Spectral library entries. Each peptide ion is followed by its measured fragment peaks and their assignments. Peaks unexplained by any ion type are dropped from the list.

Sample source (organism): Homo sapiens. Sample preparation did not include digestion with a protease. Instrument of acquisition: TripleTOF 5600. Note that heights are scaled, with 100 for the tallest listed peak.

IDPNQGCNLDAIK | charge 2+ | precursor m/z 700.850
129.102 26 y1-H2O
331.229 28 y3
423.191 28 b4-NH3
446.258 28 y4
578.282 29 y11-NH3++
586.789 100 y11++
711.250 25 b7-NH3
833.422 100 y8
842.343 21 b8
944.460 33 y9-NH3
961.493 27 y9
1075.533 56 y10
Probability correct: 0.99